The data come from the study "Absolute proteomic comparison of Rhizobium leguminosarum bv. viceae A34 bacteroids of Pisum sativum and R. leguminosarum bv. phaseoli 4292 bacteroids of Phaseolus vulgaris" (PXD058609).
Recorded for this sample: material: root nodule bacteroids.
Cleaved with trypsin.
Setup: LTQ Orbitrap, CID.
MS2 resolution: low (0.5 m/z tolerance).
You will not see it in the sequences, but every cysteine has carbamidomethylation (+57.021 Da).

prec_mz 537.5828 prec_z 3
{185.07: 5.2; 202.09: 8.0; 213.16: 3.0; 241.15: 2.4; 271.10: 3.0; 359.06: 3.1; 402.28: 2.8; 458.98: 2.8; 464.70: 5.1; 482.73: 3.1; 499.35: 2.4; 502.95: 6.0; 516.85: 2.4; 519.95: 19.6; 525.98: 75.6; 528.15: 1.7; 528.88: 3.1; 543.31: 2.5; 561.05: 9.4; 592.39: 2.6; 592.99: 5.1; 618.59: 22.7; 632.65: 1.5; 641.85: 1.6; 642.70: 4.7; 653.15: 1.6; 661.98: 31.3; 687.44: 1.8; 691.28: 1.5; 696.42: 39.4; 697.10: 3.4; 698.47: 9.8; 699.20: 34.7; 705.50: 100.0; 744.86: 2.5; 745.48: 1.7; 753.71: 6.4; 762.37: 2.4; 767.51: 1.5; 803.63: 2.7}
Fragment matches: 543.31 y4 | 402.28 y6++ | 561.05 y9++ | 618.59 y10++ | 661.98 y11++ | 705.50 y12++ | 762.37 y13++ | 202.09 b2 | 696.42 y12-H2O++ | 185.07 b2-NH3 | 271.10 b3-H2O | 359.06 b4-NH3 | 525.98 b10-H2O++
Peptide candidates: {"SNSSDSMVFLHQMK": "99%"}
Mods: none | Elemental formula: C67H107N19O23S2 | Precursor mass error: +2.3 ppm | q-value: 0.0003 | Source protein: Glycerophosphodiester phosphodiesterase (GUK36_18445, A0A444ILI8) | Position in protein: 118-131 | Species: Rhizobium leguminosarum | Observed mass: 1609.727 Da | Stretches of unproven order: S6-V8, F9-L10, H11-K14